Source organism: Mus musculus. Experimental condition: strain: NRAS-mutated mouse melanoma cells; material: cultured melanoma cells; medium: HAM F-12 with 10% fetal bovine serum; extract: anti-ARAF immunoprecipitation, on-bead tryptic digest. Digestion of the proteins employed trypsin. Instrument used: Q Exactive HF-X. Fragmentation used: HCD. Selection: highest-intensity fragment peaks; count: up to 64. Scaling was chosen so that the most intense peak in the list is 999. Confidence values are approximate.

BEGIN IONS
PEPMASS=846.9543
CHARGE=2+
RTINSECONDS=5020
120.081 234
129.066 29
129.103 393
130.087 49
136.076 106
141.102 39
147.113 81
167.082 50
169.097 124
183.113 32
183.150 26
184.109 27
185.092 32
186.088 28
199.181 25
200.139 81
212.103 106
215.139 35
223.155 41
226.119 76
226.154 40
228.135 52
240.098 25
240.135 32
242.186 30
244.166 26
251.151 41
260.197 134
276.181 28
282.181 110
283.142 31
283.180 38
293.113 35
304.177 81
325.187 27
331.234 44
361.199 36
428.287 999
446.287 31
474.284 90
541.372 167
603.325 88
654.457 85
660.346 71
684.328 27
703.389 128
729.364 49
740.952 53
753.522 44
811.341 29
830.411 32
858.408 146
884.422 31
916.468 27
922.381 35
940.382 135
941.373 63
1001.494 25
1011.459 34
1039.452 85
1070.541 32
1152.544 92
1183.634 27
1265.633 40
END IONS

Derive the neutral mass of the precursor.
1691.894 Da; that is (m/z − 1.00728) times 2.

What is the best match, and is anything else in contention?
RFGLEGC(+47.98)EVLIPALK
Confidence: 0.90

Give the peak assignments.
{"428.287": "y4", "129.103": "y1-H2O", "120.081": "F immonium", "541.372": "y5", "940.382": "b8", "260.197": "y2", "169.097": "internal PA", "282.181": "internal IPA", "1152.544": "b10", "474.284": "b4", "603.325": "b5", "654.457": "y6", "1039.452": "b9", "147.113": "y1", "304.177": "b2", "660.346": "b6", "130.087": "y1-NH3", "331.234": "y3", "753.522": "y7", "141.102": "internal PA-CO", "361.199": "b3", "922.381": "b8-H2O", "1011.459": "a9", "446.287": "a4", "242.186": "y2-H2O", "811.341": "b7", "276.181": "a2"}

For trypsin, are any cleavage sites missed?
Total missed: 1 (after R1).